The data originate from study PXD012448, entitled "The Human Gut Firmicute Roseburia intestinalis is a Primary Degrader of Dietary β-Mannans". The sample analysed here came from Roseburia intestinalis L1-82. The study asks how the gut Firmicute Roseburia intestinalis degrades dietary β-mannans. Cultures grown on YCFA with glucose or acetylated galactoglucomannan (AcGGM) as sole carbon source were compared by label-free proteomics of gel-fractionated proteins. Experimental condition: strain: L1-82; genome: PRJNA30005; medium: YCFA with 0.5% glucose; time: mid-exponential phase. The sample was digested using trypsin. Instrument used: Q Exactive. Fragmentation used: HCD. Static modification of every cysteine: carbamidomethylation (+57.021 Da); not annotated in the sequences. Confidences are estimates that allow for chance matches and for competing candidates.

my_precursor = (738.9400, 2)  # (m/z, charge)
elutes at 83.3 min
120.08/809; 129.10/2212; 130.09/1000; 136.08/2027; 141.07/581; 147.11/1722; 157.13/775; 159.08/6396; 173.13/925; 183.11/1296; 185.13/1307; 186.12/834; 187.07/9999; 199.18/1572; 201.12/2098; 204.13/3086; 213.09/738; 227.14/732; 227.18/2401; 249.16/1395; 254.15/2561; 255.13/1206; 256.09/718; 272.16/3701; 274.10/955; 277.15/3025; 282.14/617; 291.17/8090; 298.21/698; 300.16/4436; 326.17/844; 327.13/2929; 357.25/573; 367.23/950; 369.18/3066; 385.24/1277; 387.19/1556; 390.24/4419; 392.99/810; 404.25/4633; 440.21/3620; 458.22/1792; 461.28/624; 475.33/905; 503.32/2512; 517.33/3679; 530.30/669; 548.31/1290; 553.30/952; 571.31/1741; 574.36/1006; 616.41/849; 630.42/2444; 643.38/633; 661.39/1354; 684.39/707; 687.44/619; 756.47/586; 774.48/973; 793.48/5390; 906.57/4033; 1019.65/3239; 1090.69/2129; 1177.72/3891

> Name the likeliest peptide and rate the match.
DALSALLYILISGK, 99%

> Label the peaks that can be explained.
m/z 147.11: y1
m/z 204.13: y2
m/z 291.17: y3
m/z 404.25: y4
m/z 517.33: y5
m/z 630.42: y6
m/z 793.48: y7
m/z 906.57: y8
m/z 1019.65: y9
m/z 1090.69: y10
m/z 1177.72: y11
m/z 187.07: b2
m/z 300.16: b3
m/z 387.19: b4
m/z 458.22: b5
m/z 571.31: b6
m/z 684.39: b7
m/z 129.10: y1-H2O
m/z 130.09: y1-NH3
m/z 186.12: y2-H2O
m/z 282.14: b3-H2O
m/z 369.18: b4-H2O
m/z 440.21: b5-H2O
m/z 553.30: b6-H2O
m/z 159.08: a2
m/z 272.16: a3
m/z 157.13: int(AL-CO)
m/z 173.13: int(LS-CO)
m/z 183.11: int(LS-H2O)
m/z 185.13: int(AL)
m/z 199.18: int(LL-CO)
m/z 201.12: int(LS)
m/z 227.18: int(LL)
m/z 249.16: int(LY-CO)
m/z 277.15: int(LY)
m/z 298.21: int(ALL)
m/z 385.24: int(LSAL)
m/z 390.24: int(LLY)
m/z 461.28: int(ALLY)
m/z 503.32: int(LLYI)
m/z 136.08: Y immonium